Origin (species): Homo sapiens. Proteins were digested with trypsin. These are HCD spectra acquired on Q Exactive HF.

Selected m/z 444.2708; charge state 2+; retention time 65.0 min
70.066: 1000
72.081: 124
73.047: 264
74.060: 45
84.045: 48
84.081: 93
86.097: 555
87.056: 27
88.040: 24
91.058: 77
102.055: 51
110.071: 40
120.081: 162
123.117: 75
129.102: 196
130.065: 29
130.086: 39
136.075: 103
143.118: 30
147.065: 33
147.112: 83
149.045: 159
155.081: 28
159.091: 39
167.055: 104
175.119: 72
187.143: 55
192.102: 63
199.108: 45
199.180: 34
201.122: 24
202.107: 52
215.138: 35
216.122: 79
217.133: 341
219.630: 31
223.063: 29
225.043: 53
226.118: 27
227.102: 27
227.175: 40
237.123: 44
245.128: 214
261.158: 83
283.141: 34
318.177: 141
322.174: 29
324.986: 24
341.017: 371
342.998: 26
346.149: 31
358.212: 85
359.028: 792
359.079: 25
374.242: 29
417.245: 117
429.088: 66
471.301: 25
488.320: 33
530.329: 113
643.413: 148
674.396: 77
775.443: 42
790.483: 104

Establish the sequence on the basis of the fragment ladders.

The precursor, m/z 444.2708 with charge state 2+, has neutral mass 886.527 Da.

We read the y series from the C-terminus, starting from water plus a proton (19.018):
y1 147.112: +128.094 = K
y2 261.158: +114.046 = N
y3 318.177: +57.019 = G
y4 417.245: +99.068 = V
y5 530.329: +113.084 = L/I
y6 643.413: +113.084 = L/I
y7 790.483: +147.070 = F
From: last y ion; to: whole peptide (MH+); difference: 97.05 = P

With a proton (1.007) as the starting point, the b ladder from the N-terminus reads:
b2 245.128: +244.121 = a mass that would fit F + P, or L/I + M
b3 358.212: +113.084 = L/I

With a calculated mass of 886.528 Da, PFLLVGNK is the matched peptide. Caveat: nothing in these steps tells L from I.

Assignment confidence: near certain, 99%
Assignments: imm(P) at 70.066; imm(L/I) at 86.097; a2 at 217.133; b2 at 245.128; y1-H2O at 129.102; imm(F) at 120.081; y6 at 643.413; y3 at 318.177; imm(V) at 72.081; y4 at 417.245; y5 at 530.329; y7 at 790.483; imm(K-NH3) at 84.081; b3 at 358.212; y1 at 147.112; y2 at 261.158; int. LL at 227.175; y1-NH3 at 130.086; int. LL-CO at 199.180; int. FLL at 374.242; imm(N) at 87.056